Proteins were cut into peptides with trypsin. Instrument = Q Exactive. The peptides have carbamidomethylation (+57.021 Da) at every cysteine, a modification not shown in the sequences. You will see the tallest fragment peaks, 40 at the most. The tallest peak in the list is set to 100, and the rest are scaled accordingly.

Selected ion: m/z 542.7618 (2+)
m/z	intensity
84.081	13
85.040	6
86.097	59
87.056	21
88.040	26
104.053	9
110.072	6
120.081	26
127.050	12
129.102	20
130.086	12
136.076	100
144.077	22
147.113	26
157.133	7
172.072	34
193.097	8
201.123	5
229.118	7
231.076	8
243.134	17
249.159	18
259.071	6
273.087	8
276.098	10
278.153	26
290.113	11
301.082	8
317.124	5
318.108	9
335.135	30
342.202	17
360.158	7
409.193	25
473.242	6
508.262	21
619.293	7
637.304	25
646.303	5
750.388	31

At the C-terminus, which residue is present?
Residue: lysine (K).

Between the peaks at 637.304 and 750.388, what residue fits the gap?
The two peaks differ by 113.084; this matches leucine or isoleucine (L/I), residue mass 113.084.

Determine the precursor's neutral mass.
(m/z − 1.00728) × 2 = 1083.509 Da.

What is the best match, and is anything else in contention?
NGYLEVMMK, very high, 99%

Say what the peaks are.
{"K-17 immonium": 84.081, "L/I immonium": 86.097, "a1": 87.056, "M immonium": 104.053, "y1-18": 129.102, "y1-17": 130.086, "Y immonium": 136.076, "a2": 144.077, "y1": 147.113, "b2": 172.072, "int. EV-28": 201.123, "int. EV": 229.118, "int. LE": 243.134, "y2": 278.153, "b3-18": 317.124, "b3-17": 318.108, "b3": 335.135, "int. LEV": 342.202, "int. EVM": 360.158, "y3": 409.193, "int. LEVM": 473.242, "y4": 508.262, "y5-18": 619.293, "y5": 637.304, "y6": 750.388}

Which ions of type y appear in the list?
y1, y2, y3, y4, y5 and y6.

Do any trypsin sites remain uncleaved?
No missed cleavages.

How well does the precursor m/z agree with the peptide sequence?
The deviation from the calculated m/z of 542.7619 is -0.2 ppm.